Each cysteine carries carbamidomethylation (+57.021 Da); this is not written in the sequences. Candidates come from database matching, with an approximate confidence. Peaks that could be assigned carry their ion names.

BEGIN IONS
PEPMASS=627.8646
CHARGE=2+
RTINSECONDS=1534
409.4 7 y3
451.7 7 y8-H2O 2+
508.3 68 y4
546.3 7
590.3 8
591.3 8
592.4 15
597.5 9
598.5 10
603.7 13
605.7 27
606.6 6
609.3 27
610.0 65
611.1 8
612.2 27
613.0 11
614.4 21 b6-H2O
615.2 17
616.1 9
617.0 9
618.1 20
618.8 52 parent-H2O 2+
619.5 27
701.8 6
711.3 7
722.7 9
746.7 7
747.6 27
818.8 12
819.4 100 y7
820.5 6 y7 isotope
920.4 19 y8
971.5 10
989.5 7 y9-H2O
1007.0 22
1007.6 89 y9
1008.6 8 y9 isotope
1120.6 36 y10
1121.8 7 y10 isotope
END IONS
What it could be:
1) K[Label:13C(6)]ISTPVDVNNR[Label:13C(6)]	0.99
Modified residues: a heavy SILAC label on K1 and a heavy SILAC label on R11
Molecular formula: C40[13C]12H91N17O18
Intensity explained: 50%
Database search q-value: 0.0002
Protein: T-complex protein 1 subunit gamma (Cct3, P80318)
Residues: 139-149
Neutral mass: 1253.715 Da
Order not shown by the fragments: P5-D7, N9-R11

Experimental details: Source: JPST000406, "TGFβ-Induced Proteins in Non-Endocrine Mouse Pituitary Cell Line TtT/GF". Source organism: Mus musculus. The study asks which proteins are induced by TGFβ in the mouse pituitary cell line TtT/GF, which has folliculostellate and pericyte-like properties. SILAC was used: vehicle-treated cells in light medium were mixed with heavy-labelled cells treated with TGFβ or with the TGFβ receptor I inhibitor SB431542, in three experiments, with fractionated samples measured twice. Sample conditions: strain: TtT/GF; material: cultured cells; silac mix: vehicle (light) and TGFβ (heavy); fraction: fraction 22. Proteolysis: trypsin. Mass spectrometer used: LTQ Orbitrap. Fragments were measured at unit resolution, so match them within 0.5 m/z.